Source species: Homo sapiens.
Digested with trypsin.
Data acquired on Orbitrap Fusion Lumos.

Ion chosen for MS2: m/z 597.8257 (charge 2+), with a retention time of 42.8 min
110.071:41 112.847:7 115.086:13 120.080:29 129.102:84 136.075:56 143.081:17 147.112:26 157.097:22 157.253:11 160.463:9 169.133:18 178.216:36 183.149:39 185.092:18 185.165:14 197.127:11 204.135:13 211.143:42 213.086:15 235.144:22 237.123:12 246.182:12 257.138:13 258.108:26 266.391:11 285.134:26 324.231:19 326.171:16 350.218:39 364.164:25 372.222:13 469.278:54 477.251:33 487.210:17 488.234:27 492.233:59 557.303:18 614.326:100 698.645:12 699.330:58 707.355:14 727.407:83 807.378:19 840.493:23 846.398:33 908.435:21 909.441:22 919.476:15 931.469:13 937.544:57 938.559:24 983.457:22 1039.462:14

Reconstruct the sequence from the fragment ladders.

The precursor at m/z 597.8257, charge 2+, has a neutral mass of 1193.637 Da.

The y-ion series, read from the C-terminus, with a start of 19.018 (water plus a proton):
y1 147.112: +128.094 = K
y(n) 372.222: +225.110 = maybe P + Q; order not shown
y(n) 557.303: +185.081 = maybe A + N, or G + Q; order not shown
y(n) 614.326: +57.023 = G
y(n) 727.407: +113.081 = L/I
y(n) 840.493: +113.086 = L/I
y(n) 937.544: +97.051 = P
Gap from the last y ion to MH+: 257.10 = maybe A + W, or C(+57.02) + P, or E + Q; order not shown

b ladder, starting at 1.007 for a proton, read from the N-terminus:
b2 143.081: +142.074 = perhaps A + A
b3 258.108: +115.027 = D

The steps fix <gap 142.074>DPLLG<gap 185.081><gap 225.110>K, where a mass stands for residues that they leave open. L is written for L/I.

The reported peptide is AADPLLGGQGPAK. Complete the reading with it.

142.074: AA, 142.074 by calculation
185.081: GQ, 185.080 by calculation
225.110: GPA, 225.111 by calculation
Its calculated mass is 1193.640 Da, and the precursor gives 1193.637.

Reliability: near certain, 99%
Peak identities: 147.112: y1, 372.222: y4, 557.303: y6, 614.326: y7, 727.407: y8, 840.493: y9, 937.544: y10, 469.278: y10^2+, 143.081: b2, 258.108: b3, 129.102: y1-18, 115.086: a2, 326.171: int. DPL